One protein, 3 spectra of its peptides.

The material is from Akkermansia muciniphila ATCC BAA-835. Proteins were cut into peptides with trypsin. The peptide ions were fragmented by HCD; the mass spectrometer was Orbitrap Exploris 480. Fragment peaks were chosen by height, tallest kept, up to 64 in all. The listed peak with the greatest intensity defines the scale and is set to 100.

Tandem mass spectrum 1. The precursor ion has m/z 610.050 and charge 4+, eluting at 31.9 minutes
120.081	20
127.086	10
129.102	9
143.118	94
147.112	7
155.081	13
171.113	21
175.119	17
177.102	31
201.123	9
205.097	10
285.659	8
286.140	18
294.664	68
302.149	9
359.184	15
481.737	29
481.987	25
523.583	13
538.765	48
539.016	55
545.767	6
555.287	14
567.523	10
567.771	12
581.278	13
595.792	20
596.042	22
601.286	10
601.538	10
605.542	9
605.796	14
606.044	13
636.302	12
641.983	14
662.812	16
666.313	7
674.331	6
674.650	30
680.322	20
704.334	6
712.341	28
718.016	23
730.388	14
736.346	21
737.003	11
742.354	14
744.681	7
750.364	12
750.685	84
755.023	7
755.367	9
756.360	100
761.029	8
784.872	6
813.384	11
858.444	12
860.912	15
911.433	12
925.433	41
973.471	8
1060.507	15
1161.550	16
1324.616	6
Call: GLDIDMERFNRLMEEQRER, 0.99
Matched peaks:
120.081 → immonium F
143.118 → a2
171.113 → b2
175.119 → y1
285.659 → y4-H2O 2+
286.140 → b3
294.664 → y4 2+
359.184 → y5 2+
538.765 → y16 4+
539.016 → y16 4+ iso1
545.767 → y8 2+
555.287 → y12 3+
567.523 → y17 4+
567.771 → y17 4+ iso1
595.792 → y18 4+
596.042 → y18 4+ iso1
605.542 → parent-H2O 4+
605.796 → parent-NH3 4+
606.044 → parent-NH3 4+ iso1
641.983 → y14 3+
674.331 → b11 2+
680.322 → y15 3+
718.016 → y16 3+
755.023 → b18 3+
756.360 → y17 3+
860.912 → b14 2+
925.433 → b15 2+
Probably mixed in: GFGPFYTSDGAGEHFLK (3+, m/z 610.62): y1 147.112, b2 205.097, y6 730.388, y8 858.444, y9 973.471, y10 1060.507, y11 1161.550, y12 1324.616

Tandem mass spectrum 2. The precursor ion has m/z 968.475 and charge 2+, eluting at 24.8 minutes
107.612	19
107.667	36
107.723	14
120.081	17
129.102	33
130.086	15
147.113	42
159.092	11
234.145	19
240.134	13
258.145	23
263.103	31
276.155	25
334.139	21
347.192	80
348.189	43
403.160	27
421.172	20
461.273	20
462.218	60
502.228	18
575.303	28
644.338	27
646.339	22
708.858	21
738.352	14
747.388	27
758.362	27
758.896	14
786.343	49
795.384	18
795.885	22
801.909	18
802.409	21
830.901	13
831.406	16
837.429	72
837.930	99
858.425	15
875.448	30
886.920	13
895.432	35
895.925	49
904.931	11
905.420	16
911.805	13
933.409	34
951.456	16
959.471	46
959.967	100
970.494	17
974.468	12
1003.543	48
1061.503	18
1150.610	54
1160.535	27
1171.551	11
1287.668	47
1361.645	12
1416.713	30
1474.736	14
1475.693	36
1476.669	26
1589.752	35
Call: FDASVEHFKQTALDAEK, 0.99
Matched peaks:
120.081 → immonium F
129.102 → y1-H2O
130.086 → y1-NH3
147.113 → y1
258.145 → y2-H2O
263.103 → b2
276.155 → y2
334.139 → b3
347.192 → y3
403.160 → b4-H2O
421.172 → b4
462.218 → y4
502.228 → b5-H2O
575.303 → y5
644.338 → y11 2+
646.339 → y6
708.858 → y12 2+
747.388 → y7
786.343 → b7
795.384 → b14 2+
795.885 → b14 2+ iso1
801.909 → y14 2+
802.409 → y14 2+ iso1
830.901 → b15 2+
831.406 → b15 2+ iso1
837.429 → y15 2+
837.930 → y15 2+ iso1
858.425 → y8-NH3
875.448 → y8
905.420 → a8
933.409 → b8
959.471 → parent-H2O 2+
959.967 → parent-NH3 2+
1003.543 → y9
1061.503 → b9
1150.610 → y10
1171.551 → b10-H2O
1287.668 → y11
1361.645 → b12
1416.713 → y12
1474.736 → b13
1589.752 → b14

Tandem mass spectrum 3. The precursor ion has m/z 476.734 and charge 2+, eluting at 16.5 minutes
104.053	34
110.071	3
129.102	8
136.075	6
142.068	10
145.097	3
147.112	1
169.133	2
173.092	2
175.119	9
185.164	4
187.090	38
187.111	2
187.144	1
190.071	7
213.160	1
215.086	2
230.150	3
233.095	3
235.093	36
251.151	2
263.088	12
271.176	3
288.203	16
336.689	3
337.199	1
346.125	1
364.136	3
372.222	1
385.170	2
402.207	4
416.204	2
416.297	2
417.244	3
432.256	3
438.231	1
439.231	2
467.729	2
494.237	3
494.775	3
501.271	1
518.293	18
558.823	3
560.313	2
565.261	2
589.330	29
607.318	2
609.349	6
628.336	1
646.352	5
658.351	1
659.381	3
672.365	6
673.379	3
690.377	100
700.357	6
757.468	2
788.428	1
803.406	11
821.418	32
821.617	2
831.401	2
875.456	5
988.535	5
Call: MMTATEIR, 0.99
Matched peaks:
104.053 → immonium M
145.097 → internal TA-CO
173.092 → internal TA
175.119 → y1
215.086 → internal MT-H2O
233.095 → internal MT
235.093 → a2
263.088 → b2
271.176 → y2-NH3
288.203 → y2
336.689 → y6-H2O 2+
346.125 → b3-H2O
364.136 → b3
402.207 → y7-H2O 2+
417.244 → y3
467.729 → parent-H2O 2+
501.271 → y4-NH3
518.293 → y4
589.330 → y5
672.365 → y6-H2O
690.377 → y6
803.406 → y7-H2O
821.418 → y7

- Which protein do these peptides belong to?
  Alanine--tRNA ligase (alaS, B2UKT4).

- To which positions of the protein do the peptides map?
  MMTATEIR (1-8), GLDIDMERFNRLMEEQRER (447-465), FDASVEHFKQTALDAEK (798-814).

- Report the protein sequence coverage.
  44 of 942 residues, which is 5%.